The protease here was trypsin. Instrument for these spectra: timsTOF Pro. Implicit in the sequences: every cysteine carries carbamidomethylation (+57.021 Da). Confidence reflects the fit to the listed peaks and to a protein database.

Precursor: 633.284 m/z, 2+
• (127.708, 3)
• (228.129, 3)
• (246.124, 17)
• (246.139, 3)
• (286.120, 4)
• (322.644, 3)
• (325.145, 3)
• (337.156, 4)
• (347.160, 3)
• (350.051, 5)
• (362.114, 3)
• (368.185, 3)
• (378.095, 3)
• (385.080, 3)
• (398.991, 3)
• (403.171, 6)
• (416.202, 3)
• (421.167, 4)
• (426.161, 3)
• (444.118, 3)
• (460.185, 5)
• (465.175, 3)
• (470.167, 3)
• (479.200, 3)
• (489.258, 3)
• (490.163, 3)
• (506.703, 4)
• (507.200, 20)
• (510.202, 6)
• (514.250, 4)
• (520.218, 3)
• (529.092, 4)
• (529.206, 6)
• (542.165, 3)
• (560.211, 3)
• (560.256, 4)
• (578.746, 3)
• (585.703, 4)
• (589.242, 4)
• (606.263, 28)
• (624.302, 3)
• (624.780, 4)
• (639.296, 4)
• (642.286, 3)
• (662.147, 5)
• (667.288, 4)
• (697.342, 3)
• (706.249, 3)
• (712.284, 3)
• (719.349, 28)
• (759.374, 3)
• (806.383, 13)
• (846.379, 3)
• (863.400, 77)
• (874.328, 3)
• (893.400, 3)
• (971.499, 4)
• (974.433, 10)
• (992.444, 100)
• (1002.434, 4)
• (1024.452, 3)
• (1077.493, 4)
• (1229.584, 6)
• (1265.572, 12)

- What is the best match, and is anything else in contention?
  1. CIEGSLVCDGR (confidence 0.99)

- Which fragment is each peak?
  246.12,a2+
403.17,b3+
460.19,b4+
490.16,y4-NH3+
507.20,y4+
529.21,b5-H2O+
589.24,y5-NH3+
606.26,y5+
624.78,p-NH3++
642.29,b6-H2O+
719.35,y6+
759.37,b7+
806.38,y7+
846.38,y8-NH3+
863.40,y8+
974.43,y9-H2O+
992.44,y9+

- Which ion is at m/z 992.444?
  m/z 992.444 corresponds to y9+, i.e. the last 9 residues (EGSLVCDGR), charge 1+.

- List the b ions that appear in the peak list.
  b3, b4 and b7.

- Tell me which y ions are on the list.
  y4, y5, y6, y7, y8 and y9.